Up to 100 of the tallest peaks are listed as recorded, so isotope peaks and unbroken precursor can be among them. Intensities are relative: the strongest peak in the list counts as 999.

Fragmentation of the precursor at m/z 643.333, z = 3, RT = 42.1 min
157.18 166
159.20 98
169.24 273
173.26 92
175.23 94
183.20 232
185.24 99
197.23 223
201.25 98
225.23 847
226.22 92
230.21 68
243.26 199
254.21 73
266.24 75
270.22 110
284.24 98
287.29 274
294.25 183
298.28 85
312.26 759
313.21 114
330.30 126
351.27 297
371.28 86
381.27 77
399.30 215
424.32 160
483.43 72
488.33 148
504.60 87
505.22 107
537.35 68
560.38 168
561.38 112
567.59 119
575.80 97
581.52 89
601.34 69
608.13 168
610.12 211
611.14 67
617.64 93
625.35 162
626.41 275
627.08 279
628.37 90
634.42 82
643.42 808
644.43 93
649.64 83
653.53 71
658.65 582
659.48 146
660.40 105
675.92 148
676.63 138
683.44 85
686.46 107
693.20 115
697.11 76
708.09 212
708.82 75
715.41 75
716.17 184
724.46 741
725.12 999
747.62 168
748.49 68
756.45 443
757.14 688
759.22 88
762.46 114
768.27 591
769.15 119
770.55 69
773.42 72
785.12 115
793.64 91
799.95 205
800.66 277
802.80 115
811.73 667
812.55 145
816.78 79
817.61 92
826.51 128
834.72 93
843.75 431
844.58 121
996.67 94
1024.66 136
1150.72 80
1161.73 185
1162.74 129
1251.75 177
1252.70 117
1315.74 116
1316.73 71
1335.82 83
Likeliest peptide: (ac)-SLSSPVTTMRPQLHGM(ox)K
Confidence: 0.99
Monoisotopic mass: 1926.9656 Da; Share of listed intensity explained: 28%; Bond coverage: 11 of 16; Source protein: Acetyl-CoA carboxylase, putative (Tb08.10K10.720, Q57YR7); Residues: 2-18; Taxon: Trypanosoma brucei; Observed mass: 1926.977 Da
Peaks accounted for:
- b(2)-H2O+, 225.23
- b(3)-H2O+, 312.26
- y(11)++, 658.65
- y(13)++, 756.45
- y(15)++, 843.75
- y(3)+, 351.27
- b(8)-H2O++ or b(4)-H2O+, 399.30
- y(12)++, 708.09
- y(14)++, 799.95
- b(2)+, 243.26
- y(2)+, 294.25
- y(10)++, 608.13
- y(4)+, 488.33
- y(7)+, 826.51
- b(3)+, 330.30
- y(11)+, 1315.74
- y(11)+ isotope, 1316.73
- y(5)+, 601.34

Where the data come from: Sample species: Trypanosoma brucei. Recorded for this sample: strain: procyclic form 29-13; material: mitochondrial extract; extract: streptavidin pulldown of biotinylated proteins; genotype: RESC8-TurboID, RESC14 RNAi. The digest was prepared with trypsin. Run on Orbitrap Fusion Lumos, fragmented with HCD. Fragment masses are of low resolution, good to about 0.5 m/z.